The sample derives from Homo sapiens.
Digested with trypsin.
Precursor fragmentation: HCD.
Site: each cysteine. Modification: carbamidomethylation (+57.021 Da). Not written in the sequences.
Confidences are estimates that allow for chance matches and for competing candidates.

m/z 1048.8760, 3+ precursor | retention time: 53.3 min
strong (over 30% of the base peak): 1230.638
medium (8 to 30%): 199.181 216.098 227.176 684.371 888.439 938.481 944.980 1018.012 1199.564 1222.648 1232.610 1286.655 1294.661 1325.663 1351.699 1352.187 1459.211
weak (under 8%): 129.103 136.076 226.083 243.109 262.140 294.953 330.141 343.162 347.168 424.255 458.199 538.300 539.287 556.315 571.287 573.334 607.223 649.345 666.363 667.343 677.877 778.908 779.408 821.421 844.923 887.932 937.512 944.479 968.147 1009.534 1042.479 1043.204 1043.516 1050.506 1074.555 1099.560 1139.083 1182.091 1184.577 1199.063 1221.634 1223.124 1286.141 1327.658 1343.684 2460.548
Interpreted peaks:
199.181 → a2
216.098 → internal-SQ
227.176 → b2
243.109 → internal-QN
330.141 → internal-SQN
424.255 → b4-H2O
458.199 → internal-SQNQ
538.300 → b5-H2O
539.287 → b5-NH3
556.315 → b5
666.363 → b6-H2O
667.343 → b6-NH3
677.877 → y11 2+
684.371 → b6
778.908 → y13 2+
779.408 → y13 2+ M+1
887.932 → y15 2+
888.439 → y15 2+ M+1
937.512 → y8
944.479 → y16 2+
944.980 → y16 2+ M+1
1018.012 → y17 2+
1074.555 → y18 2+
1182.091 → y20 2+
1221.634 → y21-H2O 2+
1230.638 → y21 2+
1286.141 → y22-NH3 2+
1294.661 → y22 2+
1351.699 → y23 2+
1459.211 → y25 2+
Putative IDs: {"LLSQNQPSQIFLSMSDNFRPVQPLNNR selected as M+1": "high, 90%"}
Elemental formula: C137H219N41O42S; Backbone bonds with an ion: 12 of 26; Protein: Carbonic anhydrase-related protein 10 (CA10, Q9NS85); Protein positions: 269-295; Residues the ladder does not order: S3-Q4, S8-Q9, S13-M14, S15-D16, N17-R19, P20-R27